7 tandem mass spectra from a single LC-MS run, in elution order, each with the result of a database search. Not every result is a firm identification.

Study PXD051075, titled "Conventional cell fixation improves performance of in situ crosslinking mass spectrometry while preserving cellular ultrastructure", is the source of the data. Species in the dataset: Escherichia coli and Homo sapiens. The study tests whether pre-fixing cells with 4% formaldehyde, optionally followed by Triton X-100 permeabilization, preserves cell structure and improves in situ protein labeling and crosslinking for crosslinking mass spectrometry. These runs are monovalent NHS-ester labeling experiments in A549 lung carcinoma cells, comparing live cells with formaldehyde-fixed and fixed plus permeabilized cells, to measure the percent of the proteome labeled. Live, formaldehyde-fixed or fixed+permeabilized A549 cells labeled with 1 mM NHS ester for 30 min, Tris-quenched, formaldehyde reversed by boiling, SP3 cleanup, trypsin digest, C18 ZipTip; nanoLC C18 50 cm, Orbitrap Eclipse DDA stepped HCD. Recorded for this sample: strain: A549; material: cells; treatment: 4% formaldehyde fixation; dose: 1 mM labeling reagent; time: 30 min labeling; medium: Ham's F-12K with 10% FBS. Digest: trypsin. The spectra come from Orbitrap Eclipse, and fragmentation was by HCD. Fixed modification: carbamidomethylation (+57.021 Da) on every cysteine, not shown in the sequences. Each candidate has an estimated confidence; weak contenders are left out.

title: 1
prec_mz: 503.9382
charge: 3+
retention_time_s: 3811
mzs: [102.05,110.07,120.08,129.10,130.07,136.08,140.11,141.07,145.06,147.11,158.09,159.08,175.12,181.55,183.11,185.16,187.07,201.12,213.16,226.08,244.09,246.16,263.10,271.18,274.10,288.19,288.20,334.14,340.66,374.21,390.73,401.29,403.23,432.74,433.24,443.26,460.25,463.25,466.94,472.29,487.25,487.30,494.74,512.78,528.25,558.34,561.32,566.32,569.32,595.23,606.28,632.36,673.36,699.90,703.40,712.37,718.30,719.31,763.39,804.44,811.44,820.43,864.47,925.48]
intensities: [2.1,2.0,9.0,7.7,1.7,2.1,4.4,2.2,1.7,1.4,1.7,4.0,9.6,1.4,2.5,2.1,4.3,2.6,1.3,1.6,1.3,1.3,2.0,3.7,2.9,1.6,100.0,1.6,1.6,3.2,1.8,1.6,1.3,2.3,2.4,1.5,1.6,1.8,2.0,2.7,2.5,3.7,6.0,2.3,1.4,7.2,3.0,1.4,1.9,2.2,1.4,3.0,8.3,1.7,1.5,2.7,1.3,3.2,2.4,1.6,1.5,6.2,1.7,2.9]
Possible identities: {"SGEVLVNVK[+56.0262]EHSR": "tentative, 40%"}
Observed mass: 1508.793 Da
Annotation:
175.12: y1
925.48: y7
274.10: b3
712.37: y5
512.78: y8^2
102.05: E immonium
110.07: H immonium
569.32: y9^2
463.25: y7^2
145.06: b2
158.09: y1-NH3
811.44: y6
528.25: y4

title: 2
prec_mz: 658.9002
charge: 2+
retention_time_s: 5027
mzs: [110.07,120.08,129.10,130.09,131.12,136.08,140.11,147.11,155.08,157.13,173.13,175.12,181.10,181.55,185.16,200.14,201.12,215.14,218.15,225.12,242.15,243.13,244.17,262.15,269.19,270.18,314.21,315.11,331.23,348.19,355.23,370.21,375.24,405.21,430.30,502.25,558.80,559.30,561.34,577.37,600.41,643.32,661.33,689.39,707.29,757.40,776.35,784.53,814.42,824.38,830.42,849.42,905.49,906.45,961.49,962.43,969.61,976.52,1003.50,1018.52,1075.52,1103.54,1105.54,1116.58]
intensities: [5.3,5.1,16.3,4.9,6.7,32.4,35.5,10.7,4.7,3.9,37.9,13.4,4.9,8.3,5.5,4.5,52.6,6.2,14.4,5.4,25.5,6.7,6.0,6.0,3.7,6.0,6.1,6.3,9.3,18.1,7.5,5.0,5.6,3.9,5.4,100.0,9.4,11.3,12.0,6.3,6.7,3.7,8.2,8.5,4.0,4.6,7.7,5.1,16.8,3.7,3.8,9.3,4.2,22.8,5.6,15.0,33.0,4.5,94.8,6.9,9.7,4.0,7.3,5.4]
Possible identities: {"YK[+56.0262]GQK[+56.0262]GLVIAK": "fairly confident, 90%"}
Elemental formula: C62H105N15O16
Calculated monoisotopic mass: 1315.7864 Da
Mass error: -0.4 ppm
Share of listed intensity explained: 30%
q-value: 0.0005
Protein: Protein disulfide-isomerase A4 (PDIA4, P13667)
Observed mass: 1315.786 Da
Annotation:
201.12: y2-NH3
969.61: y9
136.08: Y immonium
348.19: b2
129.10: y1-H2O
218.15: y2
147.11: y1
331.23: y3
355.23: internal K[+56.0262]GL
600.41: y6
577.37: y10^2
314.21: y3-NH3
270.18: internal GLV
430.30: y4
784.53: y7
370.21: internal K[+56.0262]GQ
130.09: y1-NH3
200.14: y2-H2O
405.21: b3

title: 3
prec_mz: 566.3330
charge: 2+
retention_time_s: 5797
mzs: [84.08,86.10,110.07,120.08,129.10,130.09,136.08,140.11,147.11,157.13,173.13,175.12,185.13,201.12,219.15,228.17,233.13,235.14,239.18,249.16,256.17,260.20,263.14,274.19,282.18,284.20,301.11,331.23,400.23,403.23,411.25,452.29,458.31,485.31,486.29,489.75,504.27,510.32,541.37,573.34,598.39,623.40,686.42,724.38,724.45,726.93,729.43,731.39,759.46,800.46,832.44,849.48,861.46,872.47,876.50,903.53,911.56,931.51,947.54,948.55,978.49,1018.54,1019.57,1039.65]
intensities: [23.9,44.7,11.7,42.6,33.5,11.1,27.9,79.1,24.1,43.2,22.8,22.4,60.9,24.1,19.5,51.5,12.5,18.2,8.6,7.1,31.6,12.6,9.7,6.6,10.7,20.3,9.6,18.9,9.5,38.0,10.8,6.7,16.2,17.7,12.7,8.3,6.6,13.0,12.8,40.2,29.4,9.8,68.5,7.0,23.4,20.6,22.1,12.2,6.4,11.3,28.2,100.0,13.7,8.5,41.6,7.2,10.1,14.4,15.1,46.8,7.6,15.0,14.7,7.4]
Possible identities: {"K[+56.0262]AFMGPLK[+56.0262]K": "fairly confident, 85%"}
Elemental formula: C54H90N12O12S
Calculated monoisotopic mass: 1130.6522 Da
Mass error: -0.7 ppm
Share of listed intensity explained: 34%
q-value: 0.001
Protein: Large ribosomal subunit protein uL3 (RPL3, P39023)
Observed mass: 1130.651 Da
Annotation:
228.17: a2
86.10: L/I immonium
157.13: a1
120.08: F immonium
876.50: y7
403.23: b3
129.10: y1-H2O
256.17: b2
598.39: y5
147.11: y1
84.08: K-NH3 immonium
729.43: y6
331.23: y2
947.54: y8
541.37: y4
130.09: y1-NH3
452.29: internal GPLK[+56.0262]

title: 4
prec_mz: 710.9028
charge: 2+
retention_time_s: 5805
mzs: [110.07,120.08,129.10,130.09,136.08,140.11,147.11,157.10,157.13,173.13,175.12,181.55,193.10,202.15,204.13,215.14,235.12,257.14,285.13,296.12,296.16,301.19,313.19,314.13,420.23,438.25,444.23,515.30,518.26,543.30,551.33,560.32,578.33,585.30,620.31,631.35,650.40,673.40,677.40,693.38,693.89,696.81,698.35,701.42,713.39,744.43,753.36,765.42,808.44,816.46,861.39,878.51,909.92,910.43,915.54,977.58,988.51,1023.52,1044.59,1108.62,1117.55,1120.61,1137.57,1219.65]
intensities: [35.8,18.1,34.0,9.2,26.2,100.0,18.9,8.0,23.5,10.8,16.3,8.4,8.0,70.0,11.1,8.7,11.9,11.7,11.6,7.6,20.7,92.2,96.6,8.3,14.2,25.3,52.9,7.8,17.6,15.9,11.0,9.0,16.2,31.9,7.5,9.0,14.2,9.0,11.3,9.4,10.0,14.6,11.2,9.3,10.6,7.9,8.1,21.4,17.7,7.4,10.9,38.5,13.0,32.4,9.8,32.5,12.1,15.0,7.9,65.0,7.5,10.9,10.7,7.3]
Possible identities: {"K[+56.0262]QMVIDVLHPGK": "fairly confident, 90%"}
Elemental formula: C64H109N17O17S
Calculated monoisotopic mass: 1419.7908 Da
Mass error: +0.2 ppm
Share of listed intensity explained: 51%
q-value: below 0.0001
Protein: Small ribosomal subunit protein eS24 (RPS24, P62847)
Observed mass: 1419.791 Da
Annotation:
313.19: b2
301.19: y3
1108.62: y10
444.23: b3
878.51: y8
110.07: H immonium
129.10: y1-H2O
977.58: y9
438.25: y4
157.13: a1
765.42: y7
296.16: b2-NH3
147.11: y1
543.30: b4
420.23: y4-H2O
650.40: y6
235.12: internal HP
204.13: y2
551.33: y5
1120.61: b9
130.09: y1-NH3
515.30: a4
1219.65: y11-NH3

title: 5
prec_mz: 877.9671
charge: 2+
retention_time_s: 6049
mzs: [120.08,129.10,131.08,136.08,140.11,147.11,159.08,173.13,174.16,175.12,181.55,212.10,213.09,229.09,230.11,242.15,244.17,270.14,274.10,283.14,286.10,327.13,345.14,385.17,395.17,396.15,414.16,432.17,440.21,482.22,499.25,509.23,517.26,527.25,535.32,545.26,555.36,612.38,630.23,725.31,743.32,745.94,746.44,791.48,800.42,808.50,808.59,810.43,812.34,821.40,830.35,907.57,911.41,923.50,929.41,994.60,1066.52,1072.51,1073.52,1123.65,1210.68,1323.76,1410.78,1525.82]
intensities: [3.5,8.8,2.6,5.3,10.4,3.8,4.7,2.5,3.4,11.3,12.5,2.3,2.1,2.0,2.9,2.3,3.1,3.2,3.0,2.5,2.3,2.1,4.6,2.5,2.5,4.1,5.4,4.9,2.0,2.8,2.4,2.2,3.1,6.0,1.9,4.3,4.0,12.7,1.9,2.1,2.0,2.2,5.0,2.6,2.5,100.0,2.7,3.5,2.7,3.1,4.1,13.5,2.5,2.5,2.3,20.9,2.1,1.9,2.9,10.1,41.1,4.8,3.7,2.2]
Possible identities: {"SAADSISESVPVGPK[+56.0262]VR": "fairly confident, 90%"}
Elemental formula: C75H127N21O27
Calculated monoisotopic mass: 1753.9210 Da
Mass error: -0.8 ppm
Share of listed intensity explained: 70%
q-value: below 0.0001
Protein: Ubiquitin carboxyl-terminal hydrolase 5 (USP5, P45974)
Observed mass: 1753.920 Da
Annotation:
808.50: y7
1210.68: y11
994.60: y9
907.57: y8
612.38: y5
175.12: y1
1123.65: y10
527.25: b6-H2O
414.16: b5-H2O
432.17: b5
1323.76: y12
159.08: b2
345.14: b4
545.26: b6
830.35: b9-H2O
555.36: y4
1410.78: y13
517.26: a6
274.10: internal ADS
230.11: b3
791.48: y7-NH3
131.08: a2
929.41: b10-H2O
212.10: b3-H2O
1525.82: y14
327.13: b4-H2O
743.32: b8-H2O
535.32: internal PVGPK[+56.0262]

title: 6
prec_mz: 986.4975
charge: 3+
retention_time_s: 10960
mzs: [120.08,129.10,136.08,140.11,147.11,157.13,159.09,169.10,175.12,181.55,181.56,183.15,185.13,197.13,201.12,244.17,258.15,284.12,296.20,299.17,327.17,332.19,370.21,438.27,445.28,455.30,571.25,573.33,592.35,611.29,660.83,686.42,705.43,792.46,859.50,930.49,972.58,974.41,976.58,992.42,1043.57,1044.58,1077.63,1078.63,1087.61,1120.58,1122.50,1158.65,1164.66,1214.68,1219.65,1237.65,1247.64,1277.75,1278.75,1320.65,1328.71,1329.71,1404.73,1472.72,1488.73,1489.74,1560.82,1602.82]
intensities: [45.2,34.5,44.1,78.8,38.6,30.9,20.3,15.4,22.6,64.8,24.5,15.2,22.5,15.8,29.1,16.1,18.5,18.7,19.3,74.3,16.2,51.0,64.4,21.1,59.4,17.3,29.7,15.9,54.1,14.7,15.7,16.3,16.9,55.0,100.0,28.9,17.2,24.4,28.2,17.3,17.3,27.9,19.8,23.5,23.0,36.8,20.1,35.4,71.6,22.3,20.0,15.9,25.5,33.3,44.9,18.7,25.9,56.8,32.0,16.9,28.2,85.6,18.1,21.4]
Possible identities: {"AASADSTTEGTPADGFTVLSTK[+56.0262]SLFLGQK selected as M+1": "tentative, 40%"}
Observed mass: 2956.471 Da (M+1 peak)
Annotation:
299.17: internal LGQ
1164.66: y10
445.28: y4
792.46: y7
592.35: y5
332.19: y3
120.08: F immonium
1278.75: y11 13C
147.11: y1
129.10: y1-H2O
1277.75: y11
976.58: y8
974.41: b11-H2O
1078.63: y9 13C
1077.63: y9
284.12: internal PAD
258.15: y2-NH3
992.42: b11
705.43: y6
327.17: internal GTPA

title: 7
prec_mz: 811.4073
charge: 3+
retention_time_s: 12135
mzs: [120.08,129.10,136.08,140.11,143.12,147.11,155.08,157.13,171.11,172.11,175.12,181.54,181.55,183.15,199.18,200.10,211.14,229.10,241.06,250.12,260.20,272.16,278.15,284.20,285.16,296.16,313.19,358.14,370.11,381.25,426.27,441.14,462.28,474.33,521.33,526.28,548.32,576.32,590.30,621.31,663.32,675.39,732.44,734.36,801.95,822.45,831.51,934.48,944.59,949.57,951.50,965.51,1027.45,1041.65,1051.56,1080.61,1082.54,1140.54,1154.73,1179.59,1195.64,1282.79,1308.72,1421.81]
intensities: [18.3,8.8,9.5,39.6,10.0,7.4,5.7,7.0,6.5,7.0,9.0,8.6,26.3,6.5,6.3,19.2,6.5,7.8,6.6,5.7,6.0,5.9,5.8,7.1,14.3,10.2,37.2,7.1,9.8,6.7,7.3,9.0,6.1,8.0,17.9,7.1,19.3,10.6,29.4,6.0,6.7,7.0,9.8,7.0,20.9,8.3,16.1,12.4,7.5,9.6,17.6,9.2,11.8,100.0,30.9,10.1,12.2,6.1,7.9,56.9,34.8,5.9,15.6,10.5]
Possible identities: {"MFSK[+56.0262]AFDSGIIPMEFVNK[+56.0262]MK": "fairly confident, 85%"}
Elemental formula: C112H174N24O30S3
Calculated monoisotopic mass: 2431.1990 Da
Mass error: +0.4 ppm
Share of listed intensity explained: 28%
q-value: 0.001
Protein: ATP-citrate synthase (ACLY, P53396)
Observed mass: 2431.200 Da
Annotation:
1179.59: y9
590.30: y9^2
120.08: F immonium
951.50: y7
934.48: y7-NH3
1082.54: y8
1027.45: b9
576.32: y4
129.10: y1-H2O
822.45: y6
147.11: y1
284.20: internal GII
358.14: internal PME
675.39: y5
381.25: internal GIIP
1140.54: b10
462.28: y3
621.31: b5
278.15: y2